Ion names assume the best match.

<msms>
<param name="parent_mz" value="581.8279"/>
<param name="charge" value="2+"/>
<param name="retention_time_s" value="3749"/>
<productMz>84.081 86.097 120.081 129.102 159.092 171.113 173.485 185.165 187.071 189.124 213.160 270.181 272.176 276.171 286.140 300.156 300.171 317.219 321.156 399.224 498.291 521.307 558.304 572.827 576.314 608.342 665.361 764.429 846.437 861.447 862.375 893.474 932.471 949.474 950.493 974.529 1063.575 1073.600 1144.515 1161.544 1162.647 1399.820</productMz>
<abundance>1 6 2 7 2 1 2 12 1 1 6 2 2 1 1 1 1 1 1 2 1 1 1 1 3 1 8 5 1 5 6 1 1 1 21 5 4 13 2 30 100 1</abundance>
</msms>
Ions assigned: 84.08 -> imm(K-NH3); 86.10 -> imm(L/I); 120.08 -> imm(F); 171.11 -> y2-H2O; 185.17 -> a2; 189.12 -> y2; 213.16 -> b2; 270.18 -> b3; 286.14 -> int GEV; 300.16 -> int LGE; 317.22 -> y3; 399.22 -> b4; 498.29 -> b5; 521.31 -> y5; 572.83 -> parent-H2O^2; 608.34 -> y6; 665.36 -> y7; 764.43 -> y8; 846.44 -> b9; 893.47 -> y9; 950.49 -> y10; 974.53 -> b10; 1063.58 -> y11; 1073.60 -> b11; 1162.65 -> parent
Candidate peptides: {"VLGEVGSGFKVA": "99%"}
Modifications: none; Theoretical neutral mass: 1161.6394 Da; Intensity explained: 75%; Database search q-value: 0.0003; From protein: Very long-chain specific acyl-CoA dehydrogenase, mitochondrial (ACADVL, P49748); Location: 322-333; Taxon: Homo sapiens; Observed mass: 1161.641 Da; Order not fixed by the main ion series: G8-F9

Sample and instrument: The specimen is from Homo sapiens. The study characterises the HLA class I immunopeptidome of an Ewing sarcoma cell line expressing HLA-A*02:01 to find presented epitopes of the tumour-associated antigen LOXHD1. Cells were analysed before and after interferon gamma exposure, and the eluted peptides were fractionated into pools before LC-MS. Recorded for this sample: run type: fraction series; strain: SK-N-MC expressing HLA-A*02:01; material: cells; health: Ewing sarcoma; treatment: untreated; extract: HLA class I peptides (bb7.2 immunoprecipitation); fraction: 1. Take into account that no protease digestion was applied to these peptides. Recorded on Orbitrap Fusion.